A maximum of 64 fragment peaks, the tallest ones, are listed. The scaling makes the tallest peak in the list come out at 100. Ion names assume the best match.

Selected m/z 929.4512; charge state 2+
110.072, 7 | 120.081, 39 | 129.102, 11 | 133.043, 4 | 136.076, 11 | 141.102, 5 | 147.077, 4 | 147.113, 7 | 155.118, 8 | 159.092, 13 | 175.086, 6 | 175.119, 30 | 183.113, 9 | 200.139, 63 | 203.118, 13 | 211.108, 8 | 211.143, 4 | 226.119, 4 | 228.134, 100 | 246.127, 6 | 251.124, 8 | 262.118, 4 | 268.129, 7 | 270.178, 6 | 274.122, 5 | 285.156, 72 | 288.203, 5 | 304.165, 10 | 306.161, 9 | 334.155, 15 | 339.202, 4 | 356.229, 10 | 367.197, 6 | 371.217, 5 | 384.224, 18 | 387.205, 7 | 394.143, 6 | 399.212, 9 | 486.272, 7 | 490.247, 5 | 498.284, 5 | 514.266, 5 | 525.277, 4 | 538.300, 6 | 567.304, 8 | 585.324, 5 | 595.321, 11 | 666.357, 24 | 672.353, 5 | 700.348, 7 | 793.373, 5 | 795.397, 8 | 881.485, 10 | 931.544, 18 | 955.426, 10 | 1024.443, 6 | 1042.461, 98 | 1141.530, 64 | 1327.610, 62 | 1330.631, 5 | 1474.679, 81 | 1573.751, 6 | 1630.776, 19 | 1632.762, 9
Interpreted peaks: [(175.12, "y1"), (288.20, "y2"), (538.30, "y4"), (595.32, "y5"), (666.36, "y6"), (795.40, "y7"), (955.43, "y8"), (1042.46, "y9"), (1141.53, "y10"), (1327.61, "y11"), (1474.68, "y12"), (1573.75, "y13"), (1630.78, "y14"), (228.13, "b2"), (285.16, "b3"), (384.22, "b4"), (1024.44, "y9-H2O"), (211.11, "b2-NH3"), (268.13, "b3-NH3"), (367.20, "b4-NH3"), (514.27, "b5-NH3"), (700.35, "b6-NH3"), (200.14, "a2"), (356.23, "a4"), (304.17, "int. GVF"), (306.16, "int. FW-CO"), (334.16, "int. FW"), (490.25, "int. GVFW"), (120.08, "immonium F"), (133.04, "immonium C(cam)"), (136.08, "immonium Y"), (159.09, "immonium W")]
Sequence: NIGVFWVSC[+57.0215]EAGSYIR, confident
PTMs: carbamidomethylation on C9
Formula: C84H124N22O24S
Theoretical neutral mass: 1856.8880 Da
Error: -0.1 ppm
Explained intensity: 79%
Backbone bonds with an ion: 13 of 15
Measured neutral mass: 1856.888 Da
Residues the ladder does not order: N1-I2, S13-Y14

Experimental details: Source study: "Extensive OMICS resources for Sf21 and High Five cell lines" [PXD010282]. Species in the dataset: Spodoptera frugiperda and Trichoplusia ni. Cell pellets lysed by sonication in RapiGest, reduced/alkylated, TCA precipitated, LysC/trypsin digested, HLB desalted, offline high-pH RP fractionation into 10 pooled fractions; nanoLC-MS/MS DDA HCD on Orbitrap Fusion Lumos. Enzyme: trypsin. The peak lists were processed by MaxQuant, which moves fragments of known charge to their 1+ m/z.